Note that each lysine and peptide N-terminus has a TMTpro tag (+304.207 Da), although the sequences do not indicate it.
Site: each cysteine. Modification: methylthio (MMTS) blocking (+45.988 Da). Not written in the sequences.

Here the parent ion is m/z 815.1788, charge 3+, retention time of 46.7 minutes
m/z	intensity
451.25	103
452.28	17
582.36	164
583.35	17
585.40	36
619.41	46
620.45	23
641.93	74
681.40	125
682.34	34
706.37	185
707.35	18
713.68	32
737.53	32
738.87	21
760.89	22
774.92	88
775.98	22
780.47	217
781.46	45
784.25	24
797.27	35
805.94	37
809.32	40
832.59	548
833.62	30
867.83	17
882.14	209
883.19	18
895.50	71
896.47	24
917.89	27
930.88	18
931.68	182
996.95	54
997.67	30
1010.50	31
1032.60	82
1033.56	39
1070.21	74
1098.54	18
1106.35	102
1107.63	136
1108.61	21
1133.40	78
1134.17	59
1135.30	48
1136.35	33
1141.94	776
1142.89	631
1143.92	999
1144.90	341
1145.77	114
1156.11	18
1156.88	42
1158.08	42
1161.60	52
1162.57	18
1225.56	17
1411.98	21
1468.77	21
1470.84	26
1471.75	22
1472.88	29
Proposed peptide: KKIEHDVVMK
P(correct): 99%
Mods: only the fixed ones
Elemental formula: C86[13C]28H195N19[15N]8O27S
Monoisotopic mass: 2442.5139 Da
Error: +0.3 ppm
Explained intensity: 48%
Bonds covered: 9 of 9
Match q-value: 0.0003
Species: Homo sapiens
Peak annotations:
451.25: y1 +K
582.36: y2 +M
681.40: y3 +V
780.47: y4 +V
895.50: y5 +D
1032.60: y6 +H
1161.60: y7 +E
737.53: b1 +K
585.40: b2^2 +K
641.93: b3^2 +I
1411.98: b4 +E
706.37: b4^2
774.92: b5^2 +H
832.59: b6^2 +D
882.14: b7^2 +V
931.68: b8^2 +V
1141.94: a2
452.28: y1 M+1
583.35: y2 M+1
682.34: y3 M+1
781.46: y4 M+1
896.47: y5 M+1
1033.56: y6 M+1
1162.57: y7 M+1

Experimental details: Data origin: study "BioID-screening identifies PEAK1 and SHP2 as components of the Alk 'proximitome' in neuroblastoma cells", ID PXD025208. The biological source of the sample is Homo sapiens. The peptides come from proteins digested with trypsin. Spectra from Orbitrap Fusion Lumos, fragmentation method CID. Fragments were measured at unit resolution, so match them within 0.5 m/z.